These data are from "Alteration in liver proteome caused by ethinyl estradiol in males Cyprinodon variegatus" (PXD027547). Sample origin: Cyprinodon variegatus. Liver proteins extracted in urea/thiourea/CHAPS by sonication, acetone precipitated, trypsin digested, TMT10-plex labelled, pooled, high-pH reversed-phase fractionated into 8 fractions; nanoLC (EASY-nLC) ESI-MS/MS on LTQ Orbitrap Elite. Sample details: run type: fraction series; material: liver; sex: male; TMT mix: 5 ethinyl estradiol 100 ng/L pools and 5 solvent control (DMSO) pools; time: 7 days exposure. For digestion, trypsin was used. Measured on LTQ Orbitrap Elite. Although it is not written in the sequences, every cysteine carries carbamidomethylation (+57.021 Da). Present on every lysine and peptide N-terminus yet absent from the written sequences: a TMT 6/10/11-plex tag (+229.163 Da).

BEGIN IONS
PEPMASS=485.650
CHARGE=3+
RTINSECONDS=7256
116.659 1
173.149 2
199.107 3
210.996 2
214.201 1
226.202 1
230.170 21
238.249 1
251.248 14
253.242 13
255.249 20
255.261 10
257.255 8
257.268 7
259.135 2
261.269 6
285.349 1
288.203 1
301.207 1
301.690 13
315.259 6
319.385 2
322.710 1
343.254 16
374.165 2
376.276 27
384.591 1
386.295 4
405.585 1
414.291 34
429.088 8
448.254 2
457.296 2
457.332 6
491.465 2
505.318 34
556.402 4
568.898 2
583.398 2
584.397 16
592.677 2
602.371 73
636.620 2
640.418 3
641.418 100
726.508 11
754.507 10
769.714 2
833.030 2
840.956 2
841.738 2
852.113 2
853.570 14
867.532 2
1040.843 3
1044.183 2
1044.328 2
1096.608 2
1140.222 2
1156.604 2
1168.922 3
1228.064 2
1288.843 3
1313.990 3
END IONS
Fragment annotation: 230.170 intact tag, 301.690 y3++, 315.259 a1, 343.254 b1, 376.276 y1, 386.295 a2, 414.291 b2, 457.332 a3, 505.318 y2, 556.402 a4, 584.397 b4, 602.371 y3, 641.418 b5, 726.508 a6, 754.507 b6, 853.570 b7
Best match: LAAVGIVPEK (99%)
Modifications: only the fixed ones
Molecular formula: C62[13C]8H121N13[15N]2O17
Calculated mass: 1453.9274 Da
Share of listed intensity explained: 71%
Bonds covered: 8 of 9
Protein match: Microsomal triglyceride transfer protein (A0A3Q2CVG4)
Taxon: Cyprinodon variegatus
Neutral mass: 1453.928 Da